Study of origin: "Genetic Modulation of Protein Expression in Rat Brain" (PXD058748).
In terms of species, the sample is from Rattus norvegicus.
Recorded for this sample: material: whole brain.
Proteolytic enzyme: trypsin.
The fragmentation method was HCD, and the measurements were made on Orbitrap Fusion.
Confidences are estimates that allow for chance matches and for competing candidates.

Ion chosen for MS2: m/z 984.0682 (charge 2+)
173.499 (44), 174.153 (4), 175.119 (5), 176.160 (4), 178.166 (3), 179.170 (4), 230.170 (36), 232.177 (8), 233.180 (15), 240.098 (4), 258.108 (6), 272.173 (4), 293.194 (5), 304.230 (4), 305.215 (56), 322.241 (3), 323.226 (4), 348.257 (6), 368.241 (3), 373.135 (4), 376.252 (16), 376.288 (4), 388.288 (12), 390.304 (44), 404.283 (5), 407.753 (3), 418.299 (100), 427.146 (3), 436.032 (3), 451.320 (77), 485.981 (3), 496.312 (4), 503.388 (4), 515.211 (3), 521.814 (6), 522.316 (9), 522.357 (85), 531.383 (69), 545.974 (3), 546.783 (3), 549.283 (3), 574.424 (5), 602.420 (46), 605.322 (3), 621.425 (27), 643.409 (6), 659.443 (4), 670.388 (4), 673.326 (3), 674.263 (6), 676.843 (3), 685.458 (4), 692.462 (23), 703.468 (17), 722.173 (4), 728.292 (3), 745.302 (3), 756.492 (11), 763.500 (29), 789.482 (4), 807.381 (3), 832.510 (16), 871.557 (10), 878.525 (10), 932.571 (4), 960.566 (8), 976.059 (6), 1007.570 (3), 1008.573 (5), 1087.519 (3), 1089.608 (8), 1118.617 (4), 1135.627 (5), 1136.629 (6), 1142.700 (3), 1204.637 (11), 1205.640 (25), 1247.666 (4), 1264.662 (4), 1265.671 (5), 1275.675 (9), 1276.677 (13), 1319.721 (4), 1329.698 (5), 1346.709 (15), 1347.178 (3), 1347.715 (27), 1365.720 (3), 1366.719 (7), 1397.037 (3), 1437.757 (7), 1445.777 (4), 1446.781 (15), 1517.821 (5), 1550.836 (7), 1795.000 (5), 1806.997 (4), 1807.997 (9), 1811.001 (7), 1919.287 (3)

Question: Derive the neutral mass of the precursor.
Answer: First m/z − 1.00728, then × 2: 1966.122 Da.

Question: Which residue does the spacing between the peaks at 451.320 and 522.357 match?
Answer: For a gap of 71.037, the match is alanine (A), with residue mass 71.037.

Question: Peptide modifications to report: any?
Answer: Yes, record a TMTpro tag on the N-terminus and a TMTpro tag on K13.

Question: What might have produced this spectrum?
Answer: [TMTpro]-LLATEQEDAAVAK[TMTpro] (0.99)

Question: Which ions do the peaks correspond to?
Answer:
240.098,int. EQ-H2O
258.108,int. EQ
305.215,cleaved tag
373.135,int. QED
390.304,a1
418.299,b1
451.320,y1
503.388,a2
522.357,y2
531.383,b2
574.424,a3
602.420,b3
621.425,y3
685.458,b4-H2O
692.462,y4
703.468,b4
763.500,y5
832.510,b5
878.525,y6
932.571,a6
960.566,b6
1007.570,y7
1089.608,b7
1135.627,y8
1136.629,y8 isotope
1204.637,b8
1264.662,y9
1265.671,y9 isotope
1275.675,b9
1276.677,b9 isotope
1346.709,b10
1347.715,y10-H2O
1365.720,y10
1445.777,b11

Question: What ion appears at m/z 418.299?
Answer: The m/z 418.299 peak is b1, meaning the first residue (L), charge 1+.

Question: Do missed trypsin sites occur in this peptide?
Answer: The peptide contains none.

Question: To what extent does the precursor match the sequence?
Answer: Calc. m/z 984.0689, error -0.7 ppm.

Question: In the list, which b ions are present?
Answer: b1, b2, b3, b4, b5, b6, b7, b8, b9, b10 and b11.